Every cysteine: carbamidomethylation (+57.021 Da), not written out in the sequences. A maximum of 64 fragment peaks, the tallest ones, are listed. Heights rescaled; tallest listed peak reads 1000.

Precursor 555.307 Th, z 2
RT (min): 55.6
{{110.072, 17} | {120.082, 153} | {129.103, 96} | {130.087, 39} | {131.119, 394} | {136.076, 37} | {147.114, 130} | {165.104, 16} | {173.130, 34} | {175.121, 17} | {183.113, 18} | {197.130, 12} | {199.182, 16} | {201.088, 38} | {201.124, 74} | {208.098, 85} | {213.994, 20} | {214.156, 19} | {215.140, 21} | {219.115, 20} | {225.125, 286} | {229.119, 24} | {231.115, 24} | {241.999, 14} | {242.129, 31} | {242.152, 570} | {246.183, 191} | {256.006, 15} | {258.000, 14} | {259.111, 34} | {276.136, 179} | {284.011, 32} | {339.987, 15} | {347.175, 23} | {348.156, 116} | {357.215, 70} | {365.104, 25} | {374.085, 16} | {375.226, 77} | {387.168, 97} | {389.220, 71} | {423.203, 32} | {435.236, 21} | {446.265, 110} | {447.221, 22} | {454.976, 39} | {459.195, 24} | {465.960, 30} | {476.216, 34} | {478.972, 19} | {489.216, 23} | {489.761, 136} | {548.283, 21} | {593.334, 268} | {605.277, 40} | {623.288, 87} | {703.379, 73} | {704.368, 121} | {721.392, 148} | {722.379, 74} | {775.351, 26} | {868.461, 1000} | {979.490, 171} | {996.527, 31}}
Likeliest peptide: LQFQFAEVK
Chance of being right: 99%
Close rivals: none in contention
Mods: none
Formula: C53H80N12O14
Monoisotopic mass: 1108.5917 Da
Residues whose order the peaks leave open: none
Peak identities: y1 +K = 147.114, y2 +V = 246.183, y3 +E = 375.226, y4 +A = 446.265, y5 +F = 593.334, y6 +Q = 721.392, y7 +F = 868.461, y8 +Q = 996.527, b2 +LQ = 242.152, b3 +F = 389.220, y1-H2O = 129.103, y1-NH3 = 130.087, y3-H2O = 357.215, y6-H2O = 703.379, y6-NH3 = 704.368, y8-NH3 = 979.490, y8-H2O++ = 489.761, b2-NH3 = 225.125, a2 = 214.156, internal-AE = 201.088, internal-EV-CO = 201.124, internal-FA = 219.115, internal-EV = 229.119, internal-QF = 276.136, internal-QFA = 347.175, internal-FAE = 348.156, internal-FQF = 423.203, internal-QFAE = 476.216, imm(F) = 120.082

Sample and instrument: The sample is from Homo sapiens. Fragmentation | HCD.